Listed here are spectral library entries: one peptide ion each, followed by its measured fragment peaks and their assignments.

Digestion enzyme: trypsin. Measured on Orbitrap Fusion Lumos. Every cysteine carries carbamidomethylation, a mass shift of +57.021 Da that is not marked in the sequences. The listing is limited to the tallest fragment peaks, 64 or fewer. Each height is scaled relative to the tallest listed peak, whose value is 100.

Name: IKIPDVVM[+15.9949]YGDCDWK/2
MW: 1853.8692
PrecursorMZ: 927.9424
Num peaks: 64
159.092 12 imm W
171.149 6
175.119 10
185.092 8
197.165 8
199.144 8
213.087 45
224.176 12 b2-18
241.155 6
242.186 64 b2
247.111 7
252.170 9
270.181 79
276.065 7
284.161 8
312.155 58 int(PDV)
316.166 7 y2-17
326.172 8 int(IPD)
333.192 42 y2
337.260 18 b3-18
355.271 73 b3
383.229 10
411.223 20 int(PDVV)
448.112 9 int(GDCD)
452.285 5
494.260 13
558.259 16 int(PDVVM[+15.9949])
608.250 33 y4
611.176 16
634.192 6
657.332 12
694.212 12
700.363 45
721.324 5 int(PDVVM[+15.9949]Y)
723.279 14 y5
731.380 15
732.373 8
750.809 7 y12^2+
758.212 8
777.383 10
780.298 46 y6
829.378 13
847.411 7
893.366 9
943.359 60 y7
1026.395 70 y8-64
1090.397 26 y8
1104.438 17
1105.426 6
1120.599 8
1125.464 33 y9-64
1161.527 13
1168.429 16
1178.562 6
1189.466 16 y9
1224.533 24 y10-64
1288.538 8 y10
1292.635 5
1339.565 16 y11-64
1403.564 8 y11
1436.616 100 y12-64
1455.706 5
1500.605 31 y12
1549.692 7 y13-64
How sure: almost certain, 99%

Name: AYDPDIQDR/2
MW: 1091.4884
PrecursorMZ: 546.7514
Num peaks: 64
136.068 18
147.113 7
159.113 3
169.133 2
171.113 3
173.128 2
175.119 11 y1
183.113 2
185.091 3 int(DP-28)
201.123 3
207.113 29 a2
213.087 3 int(DP)
226.154 4
234.145 2
235.108 10 b2
237.123 25
240.134 2
244.165 3
248.160 4
258.143 3
265.119 3
272.171 3
275.170 2
279.098 6 int(YD)
299.138 2
341.148 2
350.135 5 b3
397.208 2
418.204 5 y3
470.222 2
501.271 5
529.278 2
530.227 3
531.289 19 y4
538.251 2
598.320 24
616.283 2
646.315 12 y5
663.303 2
669.361 2
674.371 8
686.873 2
687.371 8
723.410 4
726.867 2
727.352 3
740.393 2
743.365 100 y6
756.370 2
760.365 5
787.390 3
847.394 2
858.395 22 y7
863.334 2
892.428 2
894.428 2
899.525 6
900.519 6
918.415 2
919.445 2
922.481 2
1098.618 6
1266.671 4
1509.752 6
How sure: almost certain, 99%

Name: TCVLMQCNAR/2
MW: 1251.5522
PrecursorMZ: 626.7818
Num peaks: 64
119.081 18
129.102 14
130.086 6
146.092 4
147.113 14
155.092 9
171.076 4
175.119 14 y1
211.119 10
227.049 7
232.112 6 int(CV-28)
234.091 8 a2
239.114 5
240.098 6
249.098 10
257.124 3
260.106 5 int(CV)
262.086 42 b2
262.140 18
266.125 19
270.145 22
289.187 4
361.154 17 b3
369.141 4
375.224 8
379.210 6
401.222 9
451.231 5
488.305 6
499.267 6
507.267 10
520.230 12 y4
565.309 8
577.816 5
610.288 5
631.263 6 y5-17
635.328 10
648.288 29 y5
664.377 8
721.390 7
745.376 5
764.368 26
779.328 73 y6
801.436 16
840.422 10
857.432 3
873.465 4
875.393 4 y7-17
877.450 13
892.412 100 y7
900.494 5
926.484 16
974.458 6 y8-17
986.554 17
991.481 82 y8
997.558 36
1097.584 6
1105.557 3
1114.585 10
1153.620 51
1171.630 19
1217.617 10
1235.652 12
1251.644 40
How sure: almost certain, 99%